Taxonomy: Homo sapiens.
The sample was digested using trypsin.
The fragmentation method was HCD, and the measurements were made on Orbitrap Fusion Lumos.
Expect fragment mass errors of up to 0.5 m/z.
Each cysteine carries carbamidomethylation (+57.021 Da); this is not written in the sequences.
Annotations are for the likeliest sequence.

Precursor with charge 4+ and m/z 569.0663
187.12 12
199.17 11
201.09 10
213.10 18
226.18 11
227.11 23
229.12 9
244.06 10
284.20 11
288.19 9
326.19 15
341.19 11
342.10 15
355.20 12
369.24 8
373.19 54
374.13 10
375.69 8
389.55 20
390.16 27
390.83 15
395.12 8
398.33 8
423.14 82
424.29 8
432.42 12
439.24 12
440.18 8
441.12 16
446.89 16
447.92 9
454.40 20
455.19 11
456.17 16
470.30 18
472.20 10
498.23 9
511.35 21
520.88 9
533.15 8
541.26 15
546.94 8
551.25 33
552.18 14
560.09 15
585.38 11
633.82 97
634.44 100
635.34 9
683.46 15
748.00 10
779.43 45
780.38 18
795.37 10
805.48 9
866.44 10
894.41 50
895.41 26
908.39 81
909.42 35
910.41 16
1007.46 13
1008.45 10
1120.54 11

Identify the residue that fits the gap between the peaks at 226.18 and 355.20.
The match is glutamate (E): gap 129.02, residue mass 129.04.

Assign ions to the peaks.
mz,ion
633.82,y11++
423.14,y11+++
908.39,b8
373.19,y3
779.43,b7
909.42,b8 isotope
780.38,b7 isotope
456.17,y12+++
1007.46,b9
355.20,b3
187.12,y3++
284.20,b5++
226.18,b2
585.38,y10++
472.20,y4
1008.45,b9 isotope
748.00,y13++
374.13,y3 isotope
805.48,y14++
520.88,y9++

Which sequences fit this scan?
1) KPEVLPDEVPEALREVVPEK (very high)

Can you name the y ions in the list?
y3, y4, y9, y10, y11, y12, y13 and y14.

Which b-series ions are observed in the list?
b2, b3, b5, b7, b8 and b9.

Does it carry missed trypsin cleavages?
Uncut after R14; total 1.